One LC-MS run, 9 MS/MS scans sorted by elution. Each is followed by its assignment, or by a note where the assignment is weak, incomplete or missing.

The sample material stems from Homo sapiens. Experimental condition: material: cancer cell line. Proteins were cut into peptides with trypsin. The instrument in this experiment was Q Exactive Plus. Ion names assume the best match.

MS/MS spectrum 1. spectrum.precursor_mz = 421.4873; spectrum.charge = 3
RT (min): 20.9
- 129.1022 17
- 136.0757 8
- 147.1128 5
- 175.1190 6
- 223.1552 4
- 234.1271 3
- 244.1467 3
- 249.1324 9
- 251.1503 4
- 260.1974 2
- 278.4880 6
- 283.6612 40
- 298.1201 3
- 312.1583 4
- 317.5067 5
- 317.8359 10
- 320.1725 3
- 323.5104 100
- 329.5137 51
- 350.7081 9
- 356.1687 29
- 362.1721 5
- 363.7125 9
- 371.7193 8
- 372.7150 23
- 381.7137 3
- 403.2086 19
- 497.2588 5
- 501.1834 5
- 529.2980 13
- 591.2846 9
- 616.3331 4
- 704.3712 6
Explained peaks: none
Candidate sequences: unidentified

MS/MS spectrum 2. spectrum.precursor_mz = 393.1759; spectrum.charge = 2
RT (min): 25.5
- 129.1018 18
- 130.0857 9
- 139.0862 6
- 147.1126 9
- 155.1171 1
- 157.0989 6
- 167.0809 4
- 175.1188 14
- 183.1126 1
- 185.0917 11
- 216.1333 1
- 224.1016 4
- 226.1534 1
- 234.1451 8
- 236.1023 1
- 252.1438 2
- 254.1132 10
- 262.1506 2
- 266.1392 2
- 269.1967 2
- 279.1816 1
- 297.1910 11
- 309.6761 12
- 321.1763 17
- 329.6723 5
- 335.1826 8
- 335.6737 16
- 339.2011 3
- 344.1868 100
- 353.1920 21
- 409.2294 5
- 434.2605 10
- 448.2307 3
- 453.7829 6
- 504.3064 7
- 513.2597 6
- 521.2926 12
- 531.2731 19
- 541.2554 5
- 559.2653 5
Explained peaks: y(1)-H2O at 129.1018, y(1)-NH3 at 130.0857, y(1) at 147.1126, internal-PS-CO at 157.0989, b(2)-H3PO4 at 167.0809, internal-PS at 185.0917, y(2)-H2O at 216.1333, y(2) at 234.1451, y(5)-H2O²⁺ at 252.1438, b(3)-H3PO4 at 254.1132, y(6)²⁺ at 309.6761, y(3) at 321.1763, precursor-H3PO4²⁺ at 344.1868, y(4) at 434.2605, y(5) at 521.2926, b(6)-H3PO4 at 541.2554
Candidate sequences:
  S[Phospho]PSLSSK - 0.99
Error: +0.6 ppm; Intensity explained: 60%

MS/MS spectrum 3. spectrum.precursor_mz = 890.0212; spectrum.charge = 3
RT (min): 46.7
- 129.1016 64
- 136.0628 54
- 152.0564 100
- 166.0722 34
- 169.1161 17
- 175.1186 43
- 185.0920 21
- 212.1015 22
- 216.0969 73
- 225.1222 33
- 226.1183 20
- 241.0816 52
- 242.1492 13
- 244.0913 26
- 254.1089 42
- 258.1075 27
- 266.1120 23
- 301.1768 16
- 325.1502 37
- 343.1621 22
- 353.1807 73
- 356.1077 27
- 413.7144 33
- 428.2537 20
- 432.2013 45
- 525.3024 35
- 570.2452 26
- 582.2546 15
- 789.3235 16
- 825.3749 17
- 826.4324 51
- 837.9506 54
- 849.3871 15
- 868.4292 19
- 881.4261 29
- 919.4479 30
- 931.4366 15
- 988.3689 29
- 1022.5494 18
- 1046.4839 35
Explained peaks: y(1) at 175.1186, b(2) at 225.1222, b(3) at 353.1807, y(3) at 432.2013, y(7)-H3PO4 at 789.3235
Candidate sequences:
  [Gln->pyro-Glu]-QLQEDQENNLQDNQTSNSS[Phospho]PC[Carbamidomethyl]R - 0.35
  [Gln->pyro-Glu]-QLQEDQENNLQDNQTS[Phospho]NSSPC[Carbamidomethyl]R - 0.05
  [Gln->pyro-Glu]-QLQEDQENNLQDNQTSNS[Phospho]SPC[Carbamidomethyl]R - 0.05
Same sequence; the site is what is uncertain.

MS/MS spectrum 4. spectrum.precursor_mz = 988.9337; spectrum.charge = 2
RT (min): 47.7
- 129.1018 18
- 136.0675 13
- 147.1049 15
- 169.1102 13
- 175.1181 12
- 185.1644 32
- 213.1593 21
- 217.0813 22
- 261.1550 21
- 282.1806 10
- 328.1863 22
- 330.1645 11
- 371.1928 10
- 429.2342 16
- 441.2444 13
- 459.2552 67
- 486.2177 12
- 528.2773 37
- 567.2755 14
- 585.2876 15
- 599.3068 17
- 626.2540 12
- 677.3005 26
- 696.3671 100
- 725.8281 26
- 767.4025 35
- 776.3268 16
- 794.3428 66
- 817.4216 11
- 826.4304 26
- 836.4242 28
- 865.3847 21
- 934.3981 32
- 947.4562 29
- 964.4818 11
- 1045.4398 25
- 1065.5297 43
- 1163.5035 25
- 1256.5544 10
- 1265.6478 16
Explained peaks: y(1)-H2O at 129.1018, a(2) at 185.1644, b(2) at 213.1593, internal-DT at 217.0813, y(2) at 261.1550, b(3) at 328.1863, internal-LDT at 330.1645, b(4) at 429.2342, y(4)-H2O at 441.2444, y(4) at 459.2552, y(5)-H3PO4 at 528.2773, b(6)-H2O at 585.2876, y(5) at 626.2540, y(7)-H3PO4 at 696.3671, y(14)-H3PO4²⁺ at 725.8281, y(8)-H3PO4 at 767.4025, y(7)-H2O at 776.3268, y(7) at 794.3428, b(8) at 817.4216, y(8) at 865.3847, y(9)-H3PO4 at 934.3981, y(11)-H3PO4 at 1163.5035
Candidate sequences:
  VLDTSSLTQS[Phospho]APAS[Phospho]PTNK - 0.60
  VLDTSSLT[Phospho]QSAPAS[Phospho]PTNK - 0.30
  VLDTSS[Phospho]LTQSAPAS[Phospho]PTNK - 0.05
Same sequence; the site is what is uncertain.
Source protein: Regulatory-associated protein of mTOR (RPTOR, Q8N122); Residues: 850-867

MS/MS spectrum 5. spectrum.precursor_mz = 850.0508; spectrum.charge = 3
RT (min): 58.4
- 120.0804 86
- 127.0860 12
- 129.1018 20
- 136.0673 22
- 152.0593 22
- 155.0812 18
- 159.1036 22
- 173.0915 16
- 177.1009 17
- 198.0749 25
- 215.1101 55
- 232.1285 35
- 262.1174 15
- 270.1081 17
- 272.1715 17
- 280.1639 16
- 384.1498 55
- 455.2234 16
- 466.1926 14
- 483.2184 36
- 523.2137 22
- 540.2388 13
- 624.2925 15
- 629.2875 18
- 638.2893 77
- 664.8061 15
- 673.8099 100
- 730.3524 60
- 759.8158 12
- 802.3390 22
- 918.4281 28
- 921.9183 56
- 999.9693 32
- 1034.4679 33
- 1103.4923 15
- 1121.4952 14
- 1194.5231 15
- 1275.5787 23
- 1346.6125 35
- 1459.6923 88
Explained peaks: none
Candidate sequences: no peptide assigned

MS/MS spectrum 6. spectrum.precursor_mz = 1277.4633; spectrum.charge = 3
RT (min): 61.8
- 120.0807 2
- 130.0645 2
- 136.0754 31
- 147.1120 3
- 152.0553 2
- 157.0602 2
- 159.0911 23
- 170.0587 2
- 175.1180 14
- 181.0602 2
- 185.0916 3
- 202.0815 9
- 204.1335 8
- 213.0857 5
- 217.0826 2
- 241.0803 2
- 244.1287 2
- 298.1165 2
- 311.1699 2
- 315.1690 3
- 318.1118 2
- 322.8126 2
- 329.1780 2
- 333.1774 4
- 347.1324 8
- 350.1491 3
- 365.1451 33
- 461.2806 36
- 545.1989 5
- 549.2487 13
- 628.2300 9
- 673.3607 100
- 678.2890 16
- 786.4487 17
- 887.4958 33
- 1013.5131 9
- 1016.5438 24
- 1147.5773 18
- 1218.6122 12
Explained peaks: imm. Y at 136.0754, imm. W at 159.0911, y(1) at 175.1180, internal-PD-CO at 185.0916, b(2) at 202.0815, internal-PD at 213.0857, internal-ADM at 318.1118, b(3)-H2O at 347.1324, internal-YW at 350.1491, b(3) at 365.1451, y(4) at 461.2806, y(6) at 673.3607, y(7) at 786.4487, y(8) at 887.4958, y(9) at 1016.5438, y(10) at 1147.5773, y(11) at 1218.6122
Candidate sequences:
  NSYWQC[Carbamidomethyl]S[Phospho]EC[Carbamidomethyl]DQAGSS[Phospho]DMEADMAMETLPDGTKR - 0.30
  NSYWQC[Carbamidomethyl]S[Phospho]EC[Carbamidomethyl]DQAGS[Phospho]SDMEADMAMETLPDGTKR - 0.30
  NSYWQC[Carbamidomethyl]SEC[Carbamidomethyl]DQAGS[Phospho]S[Phospho]DMEADMAMETLPDGTKR - 0.25
Same sequence; the site is what is uncertain.
Source protein: PHD finger protein 14 (PHF14, O94880); Residues: 768-799

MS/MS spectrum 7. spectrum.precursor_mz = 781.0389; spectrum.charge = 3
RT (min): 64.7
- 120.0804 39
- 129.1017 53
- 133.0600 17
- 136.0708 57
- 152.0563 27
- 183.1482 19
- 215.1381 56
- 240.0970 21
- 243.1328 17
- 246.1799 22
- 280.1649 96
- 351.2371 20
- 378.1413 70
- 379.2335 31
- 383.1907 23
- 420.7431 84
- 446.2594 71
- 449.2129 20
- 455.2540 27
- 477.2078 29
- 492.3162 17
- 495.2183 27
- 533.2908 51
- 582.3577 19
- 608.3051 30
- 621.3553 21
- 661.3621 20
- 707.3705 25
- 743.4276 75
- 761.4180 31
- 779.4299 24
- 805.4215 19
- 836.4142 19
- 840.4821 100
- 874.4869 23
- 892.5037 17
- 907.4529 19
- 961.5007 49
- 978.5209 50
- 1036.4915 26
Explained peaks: none
Candidate sequences: no reliable match

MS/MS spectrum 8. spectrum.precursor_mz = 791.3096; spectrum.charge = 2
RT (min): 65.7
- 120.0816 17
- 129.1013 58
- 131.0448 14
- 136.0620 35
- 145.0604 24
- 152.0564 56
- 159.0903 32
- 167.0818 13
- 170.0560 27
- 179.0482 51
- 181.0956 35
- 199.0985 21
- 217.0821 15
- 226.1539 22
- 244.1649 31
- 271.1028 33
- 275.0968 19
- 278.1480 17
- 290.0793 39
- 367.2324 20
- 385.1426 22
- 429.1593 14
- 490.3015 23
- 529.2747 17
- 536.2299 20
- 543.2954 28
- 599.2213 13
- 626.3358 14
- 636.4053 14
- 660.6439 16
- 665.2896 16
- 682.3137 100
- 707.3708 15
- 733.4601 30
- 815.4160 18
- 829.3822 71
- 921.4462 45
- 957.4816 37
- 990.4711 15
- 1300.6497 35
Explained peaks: none
Candidate sequences: no reliable match

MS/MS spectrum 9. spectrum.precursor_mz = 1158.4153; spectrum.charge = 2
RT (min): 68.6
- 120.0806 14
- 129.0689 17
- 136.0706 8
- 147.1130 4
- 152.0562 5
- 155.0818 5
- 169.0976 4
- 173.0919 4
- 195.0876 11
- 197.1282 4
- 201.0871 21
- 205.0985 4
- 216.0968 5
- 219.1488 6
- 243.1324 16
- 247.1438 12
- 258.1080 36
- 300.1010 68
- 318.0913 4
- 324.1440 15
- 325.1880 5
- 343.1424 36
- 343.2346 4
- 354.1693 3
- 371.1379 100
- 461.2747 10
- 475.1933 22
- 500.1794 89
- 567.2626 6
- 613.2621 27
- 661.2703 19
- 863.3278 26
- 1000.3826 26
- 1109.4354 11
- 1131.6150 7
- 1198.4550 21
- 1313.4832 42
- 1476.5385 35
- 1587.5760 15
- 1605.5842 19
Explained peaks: none
Candidate sequences: no confident match